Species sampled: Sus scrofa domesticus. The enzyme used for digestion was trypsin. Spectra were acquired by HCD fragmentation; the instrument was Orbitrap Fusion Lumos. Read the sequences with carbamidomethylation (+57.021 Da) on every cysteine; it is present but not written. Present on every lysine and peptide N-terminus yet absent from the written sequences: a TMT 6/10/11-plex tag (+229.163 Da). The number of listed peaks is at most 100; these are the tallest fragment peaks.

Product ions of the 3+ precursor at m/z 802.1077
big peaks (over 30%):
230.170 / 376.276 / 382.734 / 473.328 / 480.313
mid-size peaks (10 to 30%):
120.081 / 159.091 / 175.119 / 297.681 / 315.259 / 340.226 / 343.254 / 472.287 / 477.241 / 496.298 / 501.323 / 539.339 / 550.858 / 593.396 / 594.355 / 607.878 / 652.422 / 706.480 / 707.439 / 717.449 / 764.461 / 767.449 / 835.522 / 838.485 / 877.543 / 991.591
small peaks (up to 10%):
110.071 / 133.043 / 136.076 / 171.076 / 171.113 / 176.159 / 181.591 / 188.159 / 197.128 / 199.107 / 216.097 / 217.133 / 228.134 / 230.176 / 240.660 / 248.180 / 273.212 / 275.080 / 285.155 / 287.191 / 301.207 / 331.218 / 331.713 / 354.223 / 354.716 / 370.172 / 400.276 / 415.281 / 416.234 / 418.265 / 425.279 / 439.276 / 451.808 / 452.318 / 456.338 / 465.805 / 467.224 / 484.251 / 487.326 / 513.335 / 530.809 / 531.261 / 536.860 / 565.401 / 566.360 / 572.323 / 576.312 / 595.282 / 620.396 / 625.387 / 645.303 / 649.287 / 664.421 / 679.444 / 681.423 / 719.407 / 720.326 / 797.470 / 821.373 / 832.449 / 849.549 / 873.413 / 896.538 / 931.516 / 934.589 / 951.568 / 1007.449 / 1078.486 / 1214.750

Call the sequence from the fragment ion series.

The precursor is at m/z 802.1077, its charge is 3+, and its neutral mass is 2403.301 Da.

y ladder (C-terminus first), start = water + proton (19.018):
y1 376.276: +357.258 = K(+229.16)
y2 539.339: +163.063 = Y
y3 652.422: +113.083 = L/I
y4 767.449: +115.027 = D
y5 838.485: +71.036 = A
y6 951.568: +113.083 = L/I
Whole peptide (MH+) minus the last y ion: 1452.74 = an unresolved gap

Reading from the N-terminal end, the b series starts at a proton (1.007):
b1 343.254: +342.247 = L/I with the terminal +229.16
b2 480.313: +137.059 = H
b3 594.355: +114.042 = N
b4 707.439: +113.084 = L/I
b5 764.461: +57.022 = G
b6 877.543: +113.082 = L/I
b7 991.591: +114.048 = N

Joining the ladders at b 991.591 and y 951.568: 462.16 = an unresolved gap

Sequence with mass gaps: LHNLGLN(462.16 Da)LADLYK. Each L may be isoleucine.

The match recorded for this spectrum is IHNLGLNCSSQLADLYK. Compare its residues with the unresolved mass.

462.16: C[+57.0215]SSQ, 462.153 by calculation
Peptide mass: 2403.299 Da (calculated).

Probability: 99%
Annotated peaks: immonium H at 110.071, immonium C(cam) at 133.043, immonium Y at 136.076, LG internal at 171.113, SQ internal at 216.097, NL internal at 228.134, whole tag at 230.170, b2++ at 240.660, NC internal at 275.080, NLG internal at 285.155, b3++ at 297.681, a1 at 315.259, b1 at 343.254, b4++ at 354.223, y1 at 376.276, b5++ at 382.734, b6++ at 439.276, a2 at 452.318, b2 at 480.313, b7++ at 496.298, y2 at 539.339, a3 at 566.360, b8++ at 576.312, b3 at 594.355, y3 at 652.422, a4 at 679.444, b4 at 707.439, b5 at 764.461, y4 at 767.449, y5 at 838.485, a6 at 849.549, b6 at 877.543, y6 at 951.568, b7 at 991.591